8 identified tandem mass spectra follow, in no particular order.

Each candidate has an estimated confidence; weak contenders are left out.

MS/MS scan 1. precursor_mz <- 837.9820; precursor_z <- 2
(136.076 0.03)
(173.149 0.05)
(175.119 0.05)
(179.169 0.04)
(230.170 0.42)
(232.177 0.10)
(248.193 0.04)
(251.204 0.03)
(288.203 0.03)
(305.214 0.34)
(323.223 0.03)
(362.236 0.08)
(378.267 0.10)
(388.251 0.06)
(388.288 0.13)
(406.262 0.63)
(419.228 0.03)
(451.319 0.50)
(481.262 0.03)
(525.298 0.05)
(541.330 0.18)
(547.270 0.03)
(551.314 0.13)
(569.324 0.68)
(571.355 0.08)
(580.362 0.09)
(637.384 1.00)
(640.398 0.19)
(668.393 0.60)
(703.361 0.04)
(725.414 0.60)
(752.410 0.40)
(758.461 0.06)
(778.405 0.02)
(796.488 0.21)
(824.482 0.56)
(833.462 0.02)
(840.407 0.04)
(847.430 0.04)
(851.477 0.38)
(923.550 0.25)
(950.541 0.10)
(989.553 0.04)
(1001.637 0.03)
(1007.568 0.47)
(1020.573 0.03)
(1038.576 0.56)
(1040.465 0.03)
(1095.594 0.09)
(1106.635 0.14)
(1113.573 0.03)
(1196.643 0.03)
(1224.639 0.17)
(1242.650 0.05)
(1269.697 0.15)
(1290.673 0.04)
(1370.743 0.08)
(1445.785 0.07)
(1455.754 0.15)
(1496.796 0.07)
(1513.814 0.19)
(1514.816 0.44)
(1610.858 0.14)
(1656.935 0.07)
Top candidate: [+304.2071]-TYVGVVDGEK[+304.2071] (secure)
Bond coverage: 9 of 9
Protein: Villin-1 (Vil1, Q62468)
Residues: 206-215
Order taken from the database: none
What each peak is:
* 136.076 = immonium Y
* 305.214 = whole tag
* 378.267 = a1
* 406.262 = b1
* 419.228 = int(YVGV)
* 451.319 = y1
* 541.330 = a2
* 551.314 = b2-18
* 569.324 = b2
* 580.362 = y2
* 637.384 = y3
* 640.398 = a3
* 668.393 = b3
* 725.414 = b4
* 752.410 = y4
* 796.488 = a5
* 824.482 = b5
* 833.462 = y5-18
* 851.477 = y5
* 923.550 = b6
* 950.541 = y6
* 989.553 = y7-18
* 1007.568 = y7
* 1020.573 = b7-18
* 1038.576 = b7
* 1095.594 = b8
* 1106.635 = y8
* 1196.643 = a9
* 1224.639 = b9
* 1269.697 = y9

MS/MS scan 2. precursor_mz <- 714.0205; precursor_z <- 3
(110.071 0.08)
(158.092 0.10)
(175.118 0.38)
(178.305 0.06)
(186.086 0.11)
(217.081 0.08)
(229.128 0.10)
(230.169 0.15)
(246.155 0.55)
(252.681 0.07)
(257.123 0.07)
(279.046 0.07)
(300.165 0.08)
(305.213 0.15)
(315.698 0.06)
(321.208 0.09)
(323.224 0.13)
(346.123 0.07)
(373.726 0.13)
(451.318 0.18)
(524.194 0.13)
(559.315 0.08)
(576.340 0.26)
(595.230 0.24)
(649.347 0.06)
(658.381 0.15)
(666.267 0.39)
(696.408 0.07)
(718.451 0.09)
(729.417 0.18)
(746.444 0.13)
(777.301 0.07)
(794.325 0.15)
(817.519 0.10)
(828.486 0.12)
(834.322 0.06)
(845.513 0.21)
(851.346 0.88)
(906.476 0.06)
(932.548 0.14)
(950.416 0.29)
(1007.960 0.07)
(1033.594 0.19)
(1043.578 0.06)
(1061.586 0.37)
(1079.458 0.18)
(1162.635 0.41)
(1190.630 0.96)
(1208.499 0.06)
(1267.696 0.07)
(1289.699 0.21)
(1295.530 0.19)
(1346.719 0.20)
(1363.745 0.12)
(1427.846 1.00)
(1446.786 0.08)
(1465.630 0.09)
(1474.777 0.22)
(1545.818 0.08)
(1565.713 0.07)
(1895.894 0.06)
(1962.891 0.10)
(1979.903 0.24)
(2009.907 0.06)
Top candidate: [+304.2071]-RDVAVSEEVGQAAC[+45.9877]EAR (probable)
Protein: Filamin-binding LIM protein 1 (Fblim1, Q71FD7)
Residues: 22-38
What each peak is:
* 158.092 = y1-17
* 175.118 = y1
* 186.086 = int(GQ)
* 217.081 = int(SE)
* 229.128 = y2-17
* 246.155 = y2
* 257.123 = int(GQA)
* 279.046 = int(C[+45.9877]E)
* 305.213 = whole tag
* 346.123 = int(SEE)
* 373.726 = b4^2
* 524.194 = y4
* 559.315 = b2-17
* 576.340 = b2
* 595.230 = y5
* 658.381 = b3-17
* 666.267 = y6
* 718.451 = a4
* 729.417 = b4-17
* 746.444 = b4
* 777.301 = y7-17
* 794.325 = y7
* 817.519 = a5
* 828.486 = b5-17
* 834.322 = y8-17
* 845.513 = b5
* 851.346 = y8
* 932.548 = b6
* 950.416 = y9
* 1033.594 = a7
* 1043.578 = b7-18
* 1061.586 = b7
* 1079.458 = y10
* 1162.635 = a8
* 1190.630 = b8
* 1208.499 = y11
* 1289.699 = b9
* 1295.530 = y12
* 1346.719 = b10
* 1446.786 = a11
* 1465.630 = y14
* 1474.777 = b11
* 1545.818 = b12

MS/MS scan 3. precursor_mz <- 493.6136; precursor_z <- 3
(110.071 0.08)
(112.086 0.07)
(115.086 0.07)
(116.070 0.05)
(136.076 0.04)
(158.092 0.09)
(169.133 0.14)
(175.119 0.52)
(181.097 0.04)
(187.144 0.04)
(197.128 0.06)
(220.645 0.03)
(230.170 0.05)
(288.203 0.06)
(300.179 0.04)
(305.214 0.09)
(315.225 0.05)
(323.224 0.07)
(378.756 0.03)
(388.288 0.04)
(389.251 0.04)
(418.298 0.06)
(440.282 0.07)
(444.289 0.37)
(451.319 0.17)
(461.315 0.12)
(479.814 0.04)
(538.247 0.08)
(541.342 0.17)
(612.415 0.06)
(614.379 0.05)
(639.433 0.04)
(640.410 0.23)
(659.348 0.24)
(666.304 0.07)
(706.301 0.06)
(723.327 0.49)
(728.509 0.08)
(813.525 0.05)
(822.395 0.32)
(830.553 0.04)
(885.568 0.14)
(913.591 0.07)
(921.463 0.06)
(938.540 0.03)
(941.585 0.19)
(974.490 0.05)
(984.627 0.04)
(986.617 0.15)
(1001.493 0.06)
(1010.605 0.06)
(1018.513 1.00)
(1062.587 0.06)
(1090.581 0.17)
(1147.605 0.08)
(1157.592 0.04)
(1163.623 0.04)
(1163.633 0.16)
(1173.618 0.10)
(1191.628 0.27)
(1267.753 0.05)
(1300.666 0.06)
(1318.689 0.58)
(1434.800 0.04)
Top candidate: [+304.2071]-RPVVGQC[+45.9877]TIR (probable)
Protein: Dysferlin (Dysf, Q9ESD7)
Residues: 1424-1433
What each peak is:
* 112.086 = immonium R-17
* 158.092 = y1-17
* 169.133 = int(PV-28)
* 175.119 = y1
* 197.128 = int(PV)
* 288.203 = y2
* 305.214 = whole tag
* 378.756 = b4^2
* 389.251 = y3
* 461.315 = b1
* 538.247 = y4
* 541.342 = b2-17
* 640.410 = b3-17
* 666.304 = y5
* 706.301 = y6-17
* 723.327 = y6
* 813.525 = b5
* 822.395 = y7
* 913.591 = a6
* 921.463 = y8
* 941.585 = b6
* 1001.493 = y9-17
* 1018.513 = y9
* 1062.587 = a7
* 1090.581 = b7
* 1163.633 = a8
* 1173.618 = b8-18
* 1191.628 = b8

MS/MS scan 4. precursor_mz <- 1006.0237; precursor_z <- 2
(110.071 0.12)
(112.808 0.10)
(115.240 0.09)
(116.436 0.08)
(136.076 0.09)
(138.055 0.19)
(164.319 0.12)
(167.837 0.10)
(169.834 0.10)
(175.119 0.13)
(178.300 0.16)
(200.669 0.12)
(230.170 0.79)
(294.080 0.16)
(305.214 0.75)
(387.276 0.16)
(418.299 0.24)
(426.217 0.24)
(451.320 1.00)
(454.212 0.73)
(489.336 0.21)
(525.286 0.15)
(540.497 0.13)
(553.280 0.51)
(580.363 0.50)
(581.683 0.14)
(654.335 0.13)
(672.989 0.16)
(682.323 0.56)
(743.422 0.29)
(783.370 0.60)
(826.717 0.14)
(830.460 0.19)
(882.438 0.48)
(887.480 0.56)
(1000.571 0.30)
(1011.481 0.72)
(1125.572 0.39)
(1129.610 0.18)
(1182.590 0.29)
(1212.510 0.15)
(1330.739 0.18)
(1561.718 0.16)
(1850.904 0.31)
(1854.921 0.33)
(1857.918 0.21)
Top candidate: [+304.2071]-C[+45.9877]VETVELGSYEK[+304.2071] (probable)
Protein: Pleckstrin homology domain-containing family O member 2 (Plekho2, Q8K124)
Residues: 59-70
What each peak is:
* 136.076 = immonium Y
* 305.214 = whole tag
* 426.217 = a1
* 451.320 = y1
* 454.212 = b1
* 525.286 = a2
* 553.280 = b2
* 580.363 = y2
* 682.323 = b3
* 743.422 = y3
* 783.370 = b4
* 830.460 = y4
* 882.438 = b5
* 887.480 = y5
* 1000.571 = y6
* 1011.481 = b6
* 1129.610 = y7

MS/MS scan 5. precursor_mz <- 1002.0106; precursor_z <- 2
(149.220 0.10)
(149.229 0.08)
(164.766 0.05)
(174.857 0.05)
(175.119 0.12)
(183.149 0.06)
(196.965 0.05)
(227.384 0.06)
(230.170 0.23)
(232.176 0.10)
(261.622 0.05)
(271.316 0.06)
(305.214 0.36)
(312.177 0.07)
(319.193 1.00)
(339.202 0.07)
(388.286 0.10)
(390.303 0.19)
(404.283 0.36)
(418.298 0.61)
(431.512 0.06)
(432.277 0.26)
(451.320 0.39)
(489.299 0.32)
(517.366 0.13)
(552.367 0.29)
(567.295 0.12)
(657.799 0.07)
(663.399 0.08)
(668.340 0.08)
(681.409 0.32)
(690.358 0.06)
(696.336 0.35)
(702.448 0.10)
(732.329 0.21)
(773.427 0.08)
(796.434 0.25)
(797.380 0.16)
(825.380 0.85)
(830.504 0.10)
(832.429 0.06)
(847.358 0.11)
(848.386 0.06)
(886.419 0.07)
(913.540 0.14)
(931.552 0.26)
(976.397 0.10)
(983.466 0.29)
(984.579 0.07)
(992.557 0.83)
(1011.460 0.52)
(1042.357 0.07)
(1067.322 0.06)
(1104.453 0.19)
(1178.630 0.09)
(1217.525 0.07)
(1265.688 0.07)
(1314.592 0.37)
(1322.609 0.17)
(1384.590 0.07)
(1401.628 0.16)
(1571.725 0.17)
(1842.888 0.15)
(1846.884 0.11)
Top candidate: [+304.2071]-LC[+45.9877]EEWPVDETK[+304.2071] (probable)
Protein: Ubiquinol-cytochrome c reductase complex assembly factor 2 (Uqcc2, Q9CQY6)
Residues: 12-22
What each peak is:
* 305.214 = whole tag
* 390.303 = a1
* 418.298 = b1
* 451.320 = y1
* 552.367 = y2
* 567.295 = b2
* 663.399 = y3-18
* 668.340 = a3
* 681.409 = y3
* 696.336 = b3
* 796.434 = y4
* 797.380 = a4
* 825.380 = b4
* 983.466 = a5
* 992.557 = y6
* 1011.460 = b5
* 1178.630 = y7
* 1322.609 = b8

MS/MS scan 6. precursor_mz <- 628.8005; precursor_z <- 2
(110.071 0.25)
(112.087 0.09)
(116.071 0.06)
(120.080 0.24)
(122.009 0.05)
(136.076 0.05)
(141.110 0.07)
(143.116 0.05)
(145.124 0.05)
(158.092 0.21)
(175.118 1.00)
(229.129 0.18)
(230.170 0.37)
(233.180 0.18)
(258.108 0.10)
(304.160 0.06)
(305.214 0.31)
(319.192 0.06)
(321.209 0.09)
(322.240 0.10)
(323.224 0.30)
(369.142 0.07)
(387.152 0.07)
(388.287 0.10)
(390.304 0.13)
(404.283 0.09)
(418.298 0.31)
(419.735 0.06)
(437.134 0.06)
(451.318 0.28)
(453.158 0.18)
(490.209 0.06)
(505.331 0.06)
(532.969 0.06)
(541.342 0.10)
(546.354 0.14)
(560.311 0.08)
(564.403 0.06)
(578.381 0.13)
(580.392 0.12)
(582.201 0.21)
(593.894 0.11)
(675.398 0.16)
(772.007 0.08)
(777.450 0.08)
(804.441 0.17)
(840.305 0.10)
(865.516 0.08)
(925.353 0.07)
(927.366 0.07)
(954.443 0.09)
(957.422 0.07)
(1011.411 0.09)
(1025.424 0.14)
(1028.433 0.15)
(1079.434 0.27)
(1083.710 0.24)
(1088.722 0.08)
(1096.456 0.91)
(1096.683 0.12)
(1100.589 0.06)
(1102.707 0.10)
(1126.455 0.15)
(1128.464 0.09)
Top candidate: [+304.2071]-LQEEC[+45.9877]ER (probable)
Protein: Mitotic spindle assembly checkpoint protein MAD1 (Mad1l1, Q9WTX8)
Residues: 564-570
What each peak is:
* 112.087 = immonium R-17
* 158.092 = y1-17
* 175.118 = y1
* 304.160 = y2
* 305.214 = whole tag
* 369.142 = int(QEE-18)
* 387.152 = int(QEE)
* 390.304 = a1
* 418.298 = b1
* 453.158 = y3
* 546.354 = b2
* 582.201 = y4
* 675.398 = b3
* 804.441 = b4

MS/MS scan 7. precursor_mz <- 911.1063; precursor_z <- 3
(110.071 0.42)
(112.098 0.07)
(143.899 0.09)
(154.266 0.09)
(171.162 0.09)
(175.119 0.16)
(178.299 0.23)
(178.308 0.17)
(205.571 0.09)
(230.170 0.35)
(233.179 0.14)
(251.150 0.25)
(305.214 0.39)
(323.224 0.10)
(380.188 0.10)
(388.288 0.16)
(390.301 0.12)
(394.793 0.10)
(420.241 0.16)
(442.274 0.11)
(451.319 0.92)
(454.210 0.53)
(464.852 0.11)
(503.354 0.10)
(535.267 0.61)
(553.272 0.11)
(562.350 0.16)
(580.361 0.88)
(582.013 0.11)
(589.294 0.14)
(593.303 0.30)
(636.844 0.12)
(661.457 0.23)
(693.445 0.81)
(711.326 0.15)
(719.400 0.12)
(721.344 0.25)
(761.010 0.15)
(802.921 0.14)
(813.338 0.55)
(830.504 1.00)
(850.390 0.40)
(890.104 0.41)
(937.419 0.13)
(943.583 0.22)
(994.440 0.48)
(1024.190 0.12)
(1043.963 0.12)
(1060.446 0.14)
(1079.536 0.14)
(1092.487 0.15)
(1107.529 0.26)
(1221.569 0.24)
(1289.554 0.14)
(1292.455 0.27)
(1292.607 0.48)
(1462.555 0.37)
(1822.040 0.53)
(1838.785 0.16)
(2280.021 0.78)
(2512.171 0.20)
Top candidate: [+304.2071]-DDWESGLNAM[+15.9949]EC[+45.9877]ALHLEK[+304.2071] (probable)
Protein: Ferritin heavy chain (Fth1, P09528)
Residues: 92-109
What each peak is:
* 110.071 = immonium H
* 251.150 = int(LH)
* 305.214 = whole tag
* 420.241 = b1
* 451.319 = y1
* 535.267 = b2
* 562.350 = y2-18
* 580.361 = y2
* 693.445 = y3
* 721.344 = b3
* 830.504 = y4
* 850.390 = b4
* 937.419 = b5
* 943.583 = y5
* 994.440 = b6
* 1079.536 = a7
* 1107.529 = b7
* 1221.569 = b8
* 1292.607 = b9

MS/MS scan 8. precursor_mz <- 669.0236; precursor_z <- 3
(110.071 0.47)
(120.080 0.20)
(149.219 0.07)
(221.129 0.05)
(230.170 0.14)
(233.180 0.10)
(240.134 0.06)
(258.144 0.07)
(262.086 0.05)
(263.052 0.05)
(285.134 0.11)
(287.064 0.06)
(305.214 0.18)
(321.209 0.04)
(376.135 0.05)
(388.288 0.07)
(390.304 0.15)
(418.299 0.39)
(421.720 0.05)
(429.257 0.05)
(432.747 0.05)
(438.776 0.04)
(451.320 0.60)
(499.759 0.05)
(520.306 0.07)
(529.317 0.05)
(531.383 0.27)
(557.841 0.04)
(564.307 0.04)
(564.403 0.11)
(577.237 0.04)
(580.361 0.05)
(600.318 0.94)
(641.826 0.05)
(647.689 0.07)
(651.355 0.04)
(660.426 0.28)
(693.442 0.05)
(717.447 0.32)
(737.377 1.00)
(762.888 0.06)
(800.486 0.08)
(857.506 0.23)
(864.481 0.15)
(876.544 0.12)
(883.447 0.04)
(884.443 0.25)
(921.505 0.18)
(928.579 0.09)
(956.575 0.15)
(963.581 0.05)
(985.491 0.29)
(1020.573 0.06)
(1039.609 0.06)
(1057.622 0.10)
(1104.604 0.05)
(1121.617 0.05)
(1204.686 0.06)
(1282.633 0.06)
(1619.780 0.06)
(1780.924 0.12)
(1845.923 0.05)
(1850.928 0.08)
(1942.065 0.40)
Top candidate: [+304.2071]-ILEGM[+15.9949]GVTFHC[+45.9877]K[+304.2071] (probable)
Protein: Titin (Ttn, A2ASS6)
Residues: 1304-1315
What each peak is:
* 110.071 = immonium H
* 120.080 = immonium F
* 240.134 = int(GVT-18)
* 258.144 = int(GVT)
* 262.086 = int(GM[+15.9949]G)
* 285.134 = int(FH)
* 287.064 = int(HC[+45.9877])
* 305.214 = whole tag
* 390.304 = a1
* 418.299 = b1
* 451.320 = y1
* 531.383 = b2
* 600.318 = y2
* 647.689 = p-64^3
* 660.426 = b3
* 717.447 = b4
* 737.377 = y3
* 800.486 = b5-64
* 857.506 = b6-64
* 864.481 = b5
* 884.443 = y4
* 921.505 = b6
* 956.575 = b7-64
* 985.491 = y5
* 1020.573 = b7
* 1057.622 = b8-64
* 1121.617 = b8
* 1204.686 = b9-64

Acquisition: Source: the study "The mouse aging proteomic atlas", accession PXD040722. The sample was obtained from Mus musculus. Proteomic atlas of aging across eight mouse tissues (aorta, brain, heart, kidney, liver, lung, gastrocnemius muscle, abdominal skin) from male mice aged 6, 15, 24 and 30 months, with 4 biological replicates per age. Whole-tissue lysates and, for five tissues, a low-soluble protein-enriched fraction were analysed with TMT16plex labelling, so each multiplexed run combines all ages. Enzymatic digestion was performed using trypsin. The instrument used was Orbitrap Fusion Lumos.